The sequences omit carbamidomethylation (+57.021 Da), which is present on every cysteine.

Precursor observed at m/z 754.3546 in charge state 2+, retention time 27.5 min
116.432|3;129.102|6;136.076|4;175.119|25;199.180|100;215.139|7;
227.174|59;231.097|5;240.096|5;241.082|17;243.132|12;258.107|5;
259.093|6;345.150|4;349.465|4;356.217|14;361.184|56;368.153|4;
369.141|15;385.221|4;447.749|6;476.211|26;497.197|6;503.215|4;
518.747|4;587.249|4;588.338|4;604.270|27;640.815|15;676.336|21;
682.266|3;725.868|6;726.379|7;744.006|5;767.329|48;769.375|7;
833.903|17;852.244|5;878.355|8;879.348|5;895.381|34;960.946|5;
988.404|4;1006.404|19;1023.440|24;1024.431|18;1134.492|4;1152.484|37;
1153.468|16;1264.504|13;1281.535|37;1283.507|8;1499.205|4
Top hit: LLEEQQYQDGER, 99%
Formula: C63H98N18O25; Monoisotopic mass: 1506.6951 Da; Matched intensity: 74%; Backbone bonds with an ion: 9 of 11; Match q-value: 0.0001; Protein match: Beta'-coat protein (TGGT1_235020, S7UVW7); Position in protein: 377-388; Protein's organism: Toxoplasma gondii
Annotated peaks: {"Imm-Y": 136.076, "y1": 175.119, "a2": 199.180, "internal-LE-CO": 215.139, "b2": 227.174, "internal-EE-CO": 231.097, "internal-EQ-H2O": 240.096, "internal-EE-H2O": 241.082, "internal-LE": 243.132, "internal-EQ": 258.107, "internal-EE": 259.093, "b3": 356.217, "y3": 361.184, "y4": 476.211, "y8-H2O 2+": 503.215, "y5-NH3": 587.249, "y5": 604.270, "y6": 767.329, "y7-NH3": 878.355, "y7": 895.381, "y8-NH3": 1006.404, "y8": 1023.440, "y9-H2O": 1134.492, "y9": 1152.484, "y10-NH3": 1264.504, "y10": 1281.535}

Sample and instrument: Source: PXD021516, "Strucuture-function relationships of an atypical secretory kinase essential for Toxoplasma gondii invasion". Biological source: Toxoplasma gondii GT1. Digestion enzyme: trypsin. The peptides were measured on Q Exactive Plus.